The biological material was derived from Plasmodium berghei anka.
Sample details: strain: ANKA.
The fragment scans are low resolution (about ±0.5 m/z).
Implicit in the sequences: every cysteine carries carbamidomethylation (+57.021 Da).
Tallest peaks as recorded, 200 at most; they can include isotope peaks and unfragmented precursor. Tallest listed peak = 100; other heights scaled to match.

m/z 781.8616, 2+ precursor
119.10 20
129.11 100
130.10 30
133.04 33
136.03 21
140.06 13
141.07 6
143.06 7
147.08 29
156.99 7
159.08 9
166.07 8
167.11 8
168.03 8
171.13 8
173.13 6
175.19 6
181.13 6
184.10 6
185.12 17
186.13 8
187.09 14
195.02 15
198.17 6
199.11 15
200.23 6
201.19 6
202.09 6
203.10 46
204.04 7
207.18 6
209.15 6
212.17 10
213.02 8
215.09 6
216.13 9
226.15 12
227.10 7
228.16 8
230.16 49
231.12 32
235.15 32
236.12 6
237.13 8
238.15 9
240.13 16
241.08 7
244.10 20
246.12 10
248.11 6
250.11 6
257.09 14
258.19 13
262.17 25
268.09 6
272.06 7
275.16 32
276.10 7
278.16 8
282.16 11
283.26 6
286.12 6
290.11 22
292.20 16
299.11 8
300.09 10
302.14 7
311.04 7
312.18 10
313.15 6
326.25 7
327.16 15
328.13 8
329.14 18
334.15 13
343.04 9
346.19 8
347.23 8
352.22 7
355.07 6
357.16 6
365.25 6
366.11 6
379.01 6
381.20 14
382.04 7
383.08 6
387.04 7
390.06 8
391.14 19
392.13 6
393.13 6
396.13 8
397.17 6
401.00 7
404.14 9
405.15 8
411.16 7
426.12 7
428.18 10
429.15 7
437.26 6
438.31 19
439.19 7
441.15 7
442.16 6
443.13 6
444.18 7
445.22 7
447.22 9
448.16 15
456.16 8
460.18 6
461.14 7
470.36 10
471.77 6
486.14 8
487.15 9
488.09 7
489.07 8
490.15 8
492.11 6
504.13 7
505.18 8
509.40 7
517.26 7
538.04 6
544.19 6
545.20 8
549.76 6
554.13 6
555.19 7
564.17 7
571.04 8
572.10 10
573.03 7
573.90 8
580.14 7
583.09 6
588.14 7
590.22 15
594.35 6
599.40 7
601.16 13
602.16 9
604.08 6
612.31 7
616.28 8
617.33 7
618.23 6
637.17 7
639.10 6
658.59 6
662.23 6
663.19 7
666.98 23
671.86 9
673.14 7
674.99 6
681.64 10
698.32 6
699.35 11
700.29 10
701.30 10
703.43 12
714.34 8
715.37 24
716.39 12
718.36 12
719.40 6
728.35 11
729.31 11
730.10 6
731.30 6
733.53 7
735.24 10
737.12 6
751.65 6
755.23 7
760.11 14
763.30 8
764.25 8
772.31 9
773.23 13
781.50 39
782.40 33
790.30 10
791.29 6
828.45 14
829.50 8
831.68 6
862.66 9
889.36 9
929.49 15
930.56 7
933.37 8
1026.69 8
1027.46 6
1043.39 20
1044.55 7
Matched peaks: 129.11 y(1)-H2O | 136.03 imm Y | 147.08 y(1) | 203.10 a(2) | 275.16 y(2) | 391.14 b(3) | 392.13 b(3) 13C | 438.31 y(3) | 439.19 y(3) 13C | 616.28 b(5)-H2O | 666.98 y(10)(2+) | 698.32 y(5)-NH3 | 715.37 y(5) | 716.39 y(5) 13C | 735.24 b(6) | 828.45 y(6) | 829.50 y(6) 13C | 929.49 y(7) | 930.56 y(7) 13C
Possible identities:
1. TECENTLNYYKK (99%)
Mods: only the fixed ones | Formula: C67H103N17O24S | Calculated monoisotopic mass: 1561.7083 Da | Mass error: +0.2 ppm | Bond coverage: 8 of 11